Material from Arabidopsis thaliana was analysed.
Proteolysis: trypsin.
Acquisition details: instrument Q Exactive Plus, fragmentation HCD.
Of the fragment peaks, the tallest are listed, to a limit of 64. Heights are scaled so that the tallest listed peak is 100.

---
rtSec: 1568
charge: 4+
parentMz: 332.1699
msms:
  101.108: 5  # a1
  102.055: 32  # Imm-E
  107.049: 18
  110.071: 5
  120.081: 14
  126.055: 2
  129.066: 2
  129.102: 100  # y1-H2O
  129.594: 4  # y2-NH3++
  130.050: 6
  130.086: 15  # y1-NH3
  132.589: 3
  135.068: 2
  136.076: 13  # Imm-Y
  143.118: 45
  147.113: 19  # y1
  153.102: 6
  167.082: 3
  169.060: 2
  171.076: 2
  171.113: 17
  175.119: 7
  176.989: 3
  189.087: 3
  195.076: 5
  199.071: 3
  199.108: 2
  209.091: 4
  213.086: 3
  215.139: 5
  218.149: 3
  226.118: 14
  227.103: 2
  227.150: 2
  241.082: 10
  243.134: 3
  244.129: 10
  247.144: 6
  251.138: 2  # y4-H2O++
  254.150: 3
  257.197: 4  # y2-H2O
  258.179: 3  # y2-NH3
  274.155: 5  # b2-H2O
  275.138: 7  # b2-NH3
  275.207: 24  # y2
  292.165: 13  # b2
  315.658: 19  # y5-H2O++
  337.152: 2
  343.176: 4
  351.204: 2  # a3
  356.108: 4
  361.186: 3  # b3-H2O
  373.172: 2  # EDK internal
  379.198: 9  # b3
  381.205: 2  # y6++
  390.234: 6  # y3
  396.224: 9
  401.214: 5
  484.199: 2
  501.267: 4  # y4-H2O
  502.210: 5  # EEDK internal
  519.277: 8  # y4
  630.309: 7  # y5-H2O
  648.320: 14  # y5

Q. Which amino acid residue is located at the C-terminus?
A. The residue is lysine (K).

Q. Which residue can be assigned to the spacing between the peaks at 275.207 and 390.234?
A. That is a gap of 115.027, so it matches aspartate (D) (residue mass 115.027).

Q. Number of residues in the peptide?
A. 11 amino acid residues.

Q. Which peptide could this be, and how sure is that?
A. KYSEGLEEDKK (99%)

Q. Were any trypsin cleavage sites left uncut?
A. Missed sites: 2, after K1 and K10.

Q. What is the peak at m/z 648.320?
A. m/z 648.320 is y5: the last 5 residues (EEDKK), charge 1+.

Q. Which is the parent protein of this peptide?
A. Small ribosomal subunit protein uS3c (rps3, P56798), residues 28 to 38.

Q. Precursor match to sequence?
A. theoretical_mz=332.1700; error=-0.4 ppm.